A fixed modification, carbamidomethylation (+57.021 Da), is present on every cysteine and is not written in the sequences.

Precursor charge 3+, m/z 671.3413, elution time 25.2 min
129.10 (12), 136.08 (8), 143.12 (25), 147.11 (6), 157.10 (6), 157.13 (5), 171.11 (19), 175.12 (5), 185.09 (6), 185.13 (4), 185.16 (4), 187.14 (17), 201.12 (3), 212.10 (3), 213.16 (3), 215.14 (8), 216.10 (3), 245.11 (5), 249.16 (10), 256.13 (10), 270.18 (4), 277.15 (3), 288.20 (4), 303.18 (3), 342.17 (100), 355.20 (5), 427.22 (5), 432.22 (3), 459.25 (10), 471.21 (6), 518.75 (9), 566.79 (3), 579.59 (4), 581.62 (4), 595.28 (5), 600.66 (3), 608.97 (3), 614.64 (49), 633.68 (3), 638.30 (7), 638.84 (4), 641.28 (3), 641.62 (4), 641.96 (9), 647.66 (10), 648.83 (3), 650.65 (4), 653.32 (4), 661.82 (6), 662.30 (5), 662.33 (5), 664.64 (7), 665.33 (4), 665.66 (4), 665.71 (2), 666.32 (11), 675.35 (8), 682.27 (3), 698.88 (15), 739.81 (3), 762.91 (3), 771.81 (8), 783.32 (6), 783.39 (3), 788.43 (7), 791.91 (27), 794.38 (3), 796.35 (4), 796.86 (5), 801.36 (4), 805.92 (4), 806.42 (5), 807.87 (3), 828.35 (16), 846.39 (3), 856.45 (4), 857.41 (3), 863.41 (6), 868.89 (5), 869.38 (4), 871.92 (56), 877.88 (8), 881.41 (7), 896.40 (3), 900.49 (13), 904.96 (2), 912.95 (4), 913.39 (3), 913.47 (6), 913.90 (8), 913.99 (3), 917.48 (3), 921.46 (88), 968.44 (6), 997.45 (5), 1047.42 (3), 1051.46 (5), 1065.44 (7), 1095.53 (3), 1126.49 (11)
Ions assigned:
* 147.11 = y1 +K
* 662.33 = y5
* 459.25 = y7++ +VR
* 698.88 = y11++
* 791.91 = y13++ +GE
* 871.92 = y14++ +C
* 581.62 = y14+++
* 921.46 = y15++ +V
* 614.64 = y15+++
* 647.66 = y16+++ +V
* 171.11 = b2 +AV
* 270.18 = b3 +V
* 1095.53 = b10
* 129.10 = y1-H2O
* 783.39 = y13-NH3++
* 863.41 = y14-NH3++
* 912.95 = y15-NH3++
* 143.12 = a2
* 665.33 = precursor-H2O+++
Proposed sequence: AVVCGEPRPEVRWQNSK (90%)
Modifications: only the fixed ones; Molecular formula: C86H138N28O26S; Precursor mass error: -1.8 ppm; Measured neutral mass: 2011.002 Da; Order not fixed by the main ion series: G5-E6, P7-E10, V11-R12, W13-S16

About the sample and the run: Recorded for this sample: run type: standard. Fragment ions were generated by HCD. Source: synthetic peptides.